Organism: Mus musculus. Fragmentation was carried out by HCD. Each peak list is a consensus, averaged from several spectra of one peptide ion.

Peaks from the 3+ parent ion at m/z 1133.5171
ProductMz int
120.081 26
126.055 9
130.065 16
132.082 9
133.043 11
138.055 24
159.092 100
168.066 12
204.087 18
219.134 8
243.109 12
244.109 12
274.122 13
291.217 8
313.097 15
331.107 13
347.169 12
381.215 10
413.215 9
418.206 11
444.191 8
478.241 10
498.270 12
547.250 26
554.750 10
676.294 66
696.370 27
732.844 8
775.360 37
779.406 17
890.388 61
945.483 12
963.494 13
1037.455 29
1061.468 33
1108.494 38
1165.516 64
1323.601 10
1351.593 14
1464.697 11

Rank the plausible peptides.
(+144.10)-SDAEEVDFAGWLC(+57.02)STIGLNQPST(+79.97)PTHAASI, probability 0.95

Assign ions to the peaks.
mz,ion
159.092,immonium W
676.294,b5
1165.516,b10
890.388,b7
1108.494,b9
775.360,b6
1061.468,y10
1037.455,b8
696.370,y7
547.250,b4
120.081,immonium F
779.406,y8-H3PO4
1351.593,b11
274.122,internal LC(+57.02)
963.494,y10-H3PO4
244.109,internal GW
498.270,y5
347.169,b2
243.109,internal NQ
133.043,immonium C(cam)
418.206,b3
478.241,internal PTHAA
1323.601,a11
413.215,internal GLNQ
219.134,y2

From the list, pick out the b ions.
b2, b3, b4, b5, b6, b7, b8, b9, b10 and b11.

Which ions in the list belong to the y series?
y2, y5, y7 and y10.

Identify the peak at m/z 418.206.
The signal at m/z 418.206 corresponds to b3, namely the first 3 residues (SDA), charge 1+.